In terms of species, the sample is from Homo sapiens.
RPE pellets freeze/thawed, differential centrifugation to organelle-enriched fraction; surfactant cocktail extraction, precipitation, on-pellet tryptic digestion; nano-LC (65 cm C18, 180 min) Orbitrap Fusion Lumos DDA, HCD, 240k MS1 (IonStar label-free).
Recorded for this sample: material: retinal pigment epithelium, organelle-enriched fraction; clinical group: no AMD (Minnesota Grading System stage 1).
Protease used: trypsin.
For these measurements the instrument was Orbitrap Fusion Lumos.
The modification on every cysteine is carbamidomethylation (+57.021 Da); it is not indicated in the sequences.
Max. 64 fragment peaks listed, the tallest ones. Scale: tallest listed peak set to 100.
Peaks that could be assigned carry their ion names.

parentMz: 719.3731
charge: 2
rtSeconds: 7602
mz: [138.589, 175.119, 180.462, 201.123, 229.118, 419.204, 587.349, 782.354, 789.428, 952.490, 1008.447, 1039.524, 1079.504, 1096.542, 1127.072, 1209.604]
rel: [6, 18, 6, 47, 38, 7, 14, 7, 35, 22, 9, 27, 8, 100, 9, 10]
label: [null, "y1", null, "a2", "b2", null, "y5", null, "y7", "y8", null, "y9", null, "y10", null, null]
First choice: DLIGSYAMAELVR - 99%
PTMs: none | Formula: C63H104N16O20S | Calculated mass: 1436.7334 Da | Share of listed intensity explained: 83% | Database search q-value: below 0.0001 | From protein: Splicing regulator ARVCF (ARVCF, O00192)